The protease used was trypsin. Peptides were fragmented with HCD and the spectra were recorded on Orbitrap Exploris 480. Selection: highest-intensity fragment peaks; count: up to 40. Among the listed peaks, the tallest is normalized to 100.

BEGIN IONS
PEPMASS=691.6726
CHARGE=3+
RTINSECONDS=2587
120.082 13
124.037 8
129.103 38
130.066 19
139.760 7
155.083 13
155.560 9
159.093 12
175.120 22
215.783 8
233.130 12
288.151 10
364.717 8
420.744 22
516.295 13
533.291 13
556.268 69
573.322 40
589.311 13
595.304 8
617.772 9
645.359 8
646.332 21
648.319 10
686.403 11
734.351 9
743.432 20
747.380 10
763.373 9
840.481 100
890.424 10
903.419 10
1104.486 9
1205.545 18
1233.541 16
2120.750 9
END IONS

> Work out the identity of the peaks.
175.120 [y1 +R] | 516.295 [y4 +PLM] | 573.322 [y5 +G] | 686.403 [y6 +I] | 743.432 [y7 +G] | 840.481 [y8 +P] | 420.744 [y8++] | 288.151 [b2 +RM] | 556.268 [b5 +PGN] | 903.419 [b8 +PYS] | 1104.486 [b10 +SN] | 1233.541 [b11 +E] | 533.291 [y10-H2O++] | 1205.545 [a11] | 155.083 [int(PG)]

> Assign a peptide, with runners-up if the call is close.
RMPGNPYSSNEPGIGPLMR, 99%